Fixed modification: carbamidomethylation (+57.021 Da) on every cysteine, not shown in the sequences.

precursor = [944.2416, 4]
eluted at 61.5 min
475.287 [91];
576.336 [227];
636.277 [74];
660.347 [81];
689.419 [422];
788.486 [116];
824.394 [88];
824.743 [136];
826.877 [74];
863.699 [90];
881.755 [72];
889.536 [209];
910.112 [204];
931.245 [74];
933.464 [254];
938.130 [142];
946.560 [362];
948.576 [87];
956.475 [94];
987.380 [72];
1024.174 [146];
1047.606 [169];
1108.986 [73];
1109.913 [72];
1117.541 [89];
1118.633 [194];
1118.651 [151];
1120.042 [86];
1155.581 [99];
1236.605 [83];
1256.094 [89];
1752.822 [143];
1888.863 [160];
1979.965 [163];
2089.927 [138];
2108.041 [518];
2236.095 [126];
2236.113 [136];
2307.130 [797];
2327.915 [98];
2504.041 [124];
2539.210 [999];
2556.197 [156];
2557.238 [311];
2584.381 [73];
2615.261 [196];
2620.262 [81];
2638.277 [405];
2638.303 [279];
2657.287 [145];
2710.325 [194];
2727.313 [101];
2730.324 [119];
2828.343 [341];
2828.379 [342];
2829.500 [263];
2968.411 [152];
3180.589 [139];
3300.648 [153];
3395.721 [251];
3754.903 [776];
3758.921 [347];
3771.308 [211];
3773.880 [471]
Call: KVDENGNPIRNENGDVILEEAYSVATGTVLTINTK
Conf.: good
Alternative assignments: none
Modifications: none
Formula: C161H265N45O59
Calculated mass: 3772.9119 Da
Precursor error: +6.7 ppm
Bond coverage: 12 of 34
Source protein: Bifunctional aconitate hydratase 2/2-methylisocitrate dehydratase (D1632_00965, A0A3M7LES2)
Location: 302-336
Protein's organism: Chryseobacterium nematophagum
Neutral mass: 3772.937 Da
Order not fixed by the main ion series: K1-D15, V16-E20, Y22-S23, I32-K35
Labelled peaks: 475.287 is y4 | 576.336 is y5 | 689.419 is y6 | 788.486 is y7 | 889.536 is y8 | 946.560 is y9 | 1047.606 is y10 | 1118.633 is y11 | 826.877 is b15++ | 2236.095 is b20 | 2307.130 is b21 | 2557.238 is b23 | 2727.313 is b25 | 2828.379 is b26 | 2539.210 is b23-H2O | 2638.277 is b24-H2O | 2710.325 is b25-NH3 | 2968.411 is b28-H2O | 3180.589 is b30-H2O | 3395.721 is b32-NH3

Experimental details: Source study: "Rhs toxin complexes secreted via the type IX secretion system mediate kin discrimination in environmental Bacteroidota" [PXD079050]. The sample was taken from Chryseobacterium nematophagum. The proteins were cleaved with trypsin. Acquisition instrument: timsTOF HT.